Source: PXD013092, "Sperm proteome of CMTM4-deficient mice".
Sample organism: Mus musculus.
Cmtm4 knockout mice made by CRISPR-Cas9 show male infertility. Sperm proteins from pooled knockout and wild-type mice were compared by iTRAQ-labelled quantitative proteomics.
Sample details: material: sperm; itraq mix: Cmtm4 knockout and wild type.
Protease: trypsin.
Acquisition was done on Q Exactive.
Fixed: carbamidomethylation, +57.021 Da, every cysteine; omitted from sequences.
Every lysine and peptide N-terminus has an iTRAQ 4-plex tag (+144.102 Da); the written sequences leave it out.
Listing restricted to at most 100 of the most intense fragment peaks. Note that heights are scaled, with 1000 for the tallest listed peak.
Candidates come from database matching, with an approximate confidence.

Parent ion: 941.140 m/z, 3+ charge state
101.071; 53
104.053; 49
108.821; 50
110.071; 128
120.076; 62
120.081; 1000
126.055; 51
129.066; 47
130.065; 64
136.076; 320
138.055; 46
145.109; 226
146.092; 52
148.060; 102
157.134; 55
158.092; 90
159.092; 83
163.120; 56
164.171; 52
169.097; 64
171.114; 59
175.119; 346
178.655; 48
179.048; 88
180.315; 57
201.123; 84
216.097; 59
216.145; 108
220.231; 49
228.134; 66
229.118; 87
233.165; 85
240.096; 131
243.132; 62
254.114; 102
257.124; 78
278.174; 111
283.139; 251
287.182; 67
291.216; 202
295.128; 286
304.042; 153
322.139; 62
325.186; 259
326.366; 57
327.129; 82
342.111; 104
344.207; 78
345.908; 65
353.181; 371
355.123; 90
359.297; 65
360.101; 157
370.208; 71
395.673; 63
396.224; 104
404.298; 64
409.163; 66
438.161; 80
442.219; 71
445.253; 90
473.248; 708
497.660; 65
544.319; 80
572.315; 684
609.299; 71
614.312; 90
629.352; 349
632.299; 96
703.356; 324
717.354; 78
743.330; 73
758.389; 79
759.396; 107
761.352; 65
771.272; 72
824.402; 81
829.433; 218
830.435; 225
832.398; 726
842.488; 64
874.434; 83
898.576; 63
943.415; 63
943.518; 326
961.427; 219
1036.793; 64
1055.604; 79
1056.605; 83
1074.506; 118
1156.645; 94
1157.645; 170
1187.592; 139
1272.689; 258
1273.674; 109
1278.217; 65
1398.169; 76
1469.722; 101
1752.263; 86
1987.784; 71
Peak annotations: y1 (148.06), y2 (295.13), b1 (216.15), b2 (287.18), b3 (344.21), b4 (473.25), b5 (572.32), b6 (703.36), b7 (832.40), a4 (445.25), a5 (544.32), internal PAN (283.14), internal DED (360.10), internal PANL (396.22), internal KDED (632.30), immonium M (104.05), immonium F (120.08), whole tag (145.11)
Possible peptides:
1. AAGEVMEPANLLAEEKDEDLLFE	very likely
Elemental formula: C118[13C]6H197N27[15N]2O43S
Calculated mass: 2820.3983 Da
Explained intensity: 37%
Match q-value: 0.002
Protein: V-type proton ATPase subunit D (Atp6v1d, P57746)
Location: 225-247
Stretches of unproven order: P8-L21